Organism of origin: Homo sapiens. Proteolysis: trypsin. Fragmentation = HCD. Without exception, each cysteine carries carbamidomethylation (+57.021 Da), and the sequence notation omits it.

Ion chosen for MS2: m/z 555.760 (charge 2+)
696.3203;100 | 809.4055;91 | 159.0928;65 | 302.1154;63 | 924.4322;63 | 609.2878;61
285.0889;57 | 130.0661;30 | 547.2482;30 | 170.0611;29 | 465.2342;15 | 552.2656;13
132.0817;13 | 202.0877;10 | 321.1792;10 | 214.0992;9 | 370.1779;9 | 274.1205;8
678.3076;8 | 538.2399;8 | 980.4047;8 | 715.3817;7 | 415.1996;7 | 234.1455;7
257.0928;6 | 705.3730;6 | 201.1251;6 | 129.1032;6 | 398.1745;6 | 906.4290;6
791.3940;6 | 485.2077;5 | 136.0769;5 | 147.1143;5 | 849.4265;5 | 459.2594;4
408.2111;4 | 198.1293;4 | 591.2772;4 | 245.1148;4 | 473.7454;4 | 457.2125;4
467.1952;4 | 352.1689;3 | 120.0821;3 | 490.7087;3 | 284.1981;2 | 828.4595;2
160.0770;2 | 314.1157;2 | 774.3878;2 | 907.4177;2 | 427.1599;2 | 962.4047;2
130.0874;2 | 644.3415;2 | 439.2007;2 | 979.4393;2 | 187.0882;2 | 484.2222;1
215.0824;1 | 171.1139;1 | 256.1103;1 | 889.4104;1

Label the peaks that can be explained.
y1 +K 147.1143 | y2 +S 234.1455 | y3 +S 321.1792 | y4 +S 408.2111 | y5 +G 465.2342 | y6 +S 552.2656 | y7 +G 609.2878 | y8 +S 696.3203 | y9 +L 809.4055 | y10 +D 924.4322 | b2 +WD 302.1154 | b3 +L 415.1996 | y1-18 129.1032 | y1-17 130.0874 | y7-18 591.2772 | y8-18 678.3076 | y9-18 791.3940 | y10-18 906.4290 | b4-18 484.2222 | a2 274.1205 | precursor-17(2+) 547.2482 | LS internal 201.1251 | immonium W 159.0928

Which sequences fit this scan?
WDLSGSGSSSK [confident]

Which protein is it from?
Protein FAM217B (FAM217B, Q9NTX9), residues 306 to 316.

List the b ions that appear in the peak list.
b2 and b3.

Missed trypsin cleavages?
No missed cleavages.

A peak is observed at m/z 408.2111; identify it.
The m/z 408.2111 peak is y4, meaning the last 4 residues (SSSK), charge 1+.